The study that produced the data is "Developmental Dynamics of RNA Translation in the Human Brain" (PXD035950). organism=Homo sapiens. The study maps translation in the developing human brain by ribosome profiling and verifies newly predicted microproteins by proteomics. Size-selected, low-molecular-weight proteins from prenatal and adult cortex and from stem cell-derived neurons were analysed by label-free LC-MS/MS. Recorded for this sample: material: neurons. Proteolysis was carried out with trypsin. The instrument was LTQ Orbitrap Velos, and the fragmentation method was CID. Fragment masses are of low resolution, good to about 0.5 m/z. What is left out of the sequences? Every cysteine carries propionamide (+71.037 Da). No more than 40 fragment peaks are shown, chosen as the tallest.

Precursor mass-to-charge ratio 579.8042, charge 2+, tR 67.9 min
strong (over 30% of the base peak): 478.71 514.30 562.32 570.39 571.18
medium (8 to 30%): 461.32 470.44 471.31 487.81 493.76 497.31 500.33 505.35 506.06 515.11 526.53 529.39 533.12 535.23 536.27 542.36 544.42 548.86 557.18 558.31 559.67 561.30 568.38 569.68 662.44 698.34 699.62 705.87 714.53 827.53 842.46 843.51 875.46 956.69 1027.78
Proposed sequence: NKLNDLEEAL 0.98
Modified residues: none; Molecular formula: C49H83N13O19; Monoisotopic mass: 1157.5928 Da; Bond coverage: 4 of 9; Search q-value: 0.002; Protein: Keratin, type II cytoskeletal 2 epidermal (KRT2, P35908); Location: 440-449; Neutral mass: 1157.594 Da; Residues whose order the peaks leave open: N1-N4, D5-L6, A9-L10
Fragment ions: precursor-H2O^2 (571.18); b(8)^2 (478.71); b(8) (956.69); b(4) (470.44); y(4) (461.32); b(5)-NH3 (568.38); b(9) or y(9)-NH3 (1027.78); b(6) (698.34); b(7) (827.53)